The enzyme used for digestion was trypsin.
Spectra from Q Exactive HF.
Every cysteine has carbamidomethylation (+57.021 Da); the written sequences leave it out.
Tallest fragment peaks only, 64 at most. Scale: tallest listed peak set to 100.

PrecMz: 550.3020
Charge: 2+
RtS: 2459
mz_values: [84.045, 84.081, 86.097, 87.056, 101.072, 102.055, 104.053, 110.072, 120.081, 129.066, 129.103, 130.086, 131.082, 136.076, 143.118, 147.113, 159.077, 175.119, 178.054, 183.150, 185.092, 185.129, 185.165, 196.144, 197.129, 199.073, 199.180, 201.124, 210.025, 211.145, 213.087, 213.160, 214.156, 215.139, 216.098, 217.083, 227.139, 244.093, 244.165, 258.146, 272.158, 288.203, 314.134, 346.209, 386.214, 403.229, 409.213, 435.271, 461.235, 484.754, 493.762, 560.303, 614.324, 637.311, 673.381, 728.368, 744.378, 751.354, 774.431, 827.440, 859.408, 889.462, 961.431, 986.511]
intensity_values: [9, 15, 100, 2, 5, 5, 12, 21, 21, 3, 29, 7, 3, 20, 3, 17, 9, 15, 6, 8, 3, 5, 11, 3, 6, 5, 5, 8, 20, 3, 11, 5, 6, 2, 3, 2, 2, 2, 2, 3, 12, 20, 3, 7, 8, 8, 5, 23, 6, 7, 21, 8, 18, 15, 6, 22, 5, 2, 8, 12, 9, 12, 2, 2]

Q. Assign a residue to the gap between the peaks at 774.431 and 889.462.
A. Taking the difference yields 115.031, in agreement with aspartate (D), residue mass 115.027.

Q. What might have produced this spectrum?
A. LPDTLVDAQK
Probability: 0.99

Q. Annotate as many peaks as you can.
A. Imm-Q-NH3 (84.045); Imm-K-NH3 (84.081); Imm-L/I (86.097); Imm-Q (101.072); y1-H2O+ (129.103); y1-NH3+ (130.086); y1+ (147.113); a2+ (183.150); b2+ (211.145); y2-NH3+ (258.146); PDT internal (314.134); y3+ (346.209); b4-H2O+ (409.213); y4+ (461.235); y9-H2O++ (484.754); y9++ (493.762); y5+ (560.303); y6+ (673.381); y7+ (774.431); y8+ (889.462); y9+ (986.511)

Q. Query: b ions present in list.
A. b2.